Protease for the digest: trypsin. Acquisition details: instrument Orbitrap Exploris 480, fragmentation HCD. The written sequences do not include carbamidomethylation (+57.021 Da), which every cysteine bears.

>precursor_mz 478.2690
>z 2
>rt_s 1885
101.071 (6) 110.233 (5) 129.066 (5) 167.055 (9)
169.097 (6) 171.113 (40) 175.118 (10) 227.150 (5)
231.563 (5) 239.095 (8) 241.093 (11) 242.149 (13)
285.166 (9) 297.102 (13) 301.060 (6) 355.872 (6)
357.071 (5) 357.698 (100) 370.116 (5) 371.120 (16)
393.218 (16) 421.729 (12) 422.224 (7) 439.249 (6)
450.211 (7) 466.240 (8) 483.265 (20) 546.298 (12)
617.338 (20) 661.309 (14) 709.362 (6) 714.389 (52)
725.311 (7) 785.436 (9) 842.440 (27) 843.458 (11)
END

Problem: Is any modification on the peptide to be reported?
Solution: None.

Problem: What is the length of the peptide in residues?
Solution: It contains 9 residues.

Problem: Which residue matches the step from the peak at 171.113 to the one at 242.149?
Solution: The gap comes to 71.036. The residue that fits is alanine (A), residue mass 71.037.

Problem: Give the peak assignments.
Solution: y1 +R = 175.118 | y4 +DQK = 546.298 | y5 +A = 617.338 | y6 +P = 714.389 | y6 2+ = 357.698 | y7 +A = 785.436 | y7 2+ = 393.218 | y8 +G = 842.440 | y8 2+ = 421.729 | b2 +IG = 171.113 | b3 +A = 242.149 | internal-GA = 129.066 | internal-AP = 169.097 | Q immonium = 101.071

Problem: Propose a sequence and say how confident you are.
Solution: IGAPADQKR (confident, 99%)
Probable second peptide in the scan: QRPTPEQM(ox)M(ox)QR (3+, m/z 478.56): b2 = 285.166 | y3 = 450.211 | b4 = 483.265 | b6 = 709.362 | y5 = 725.311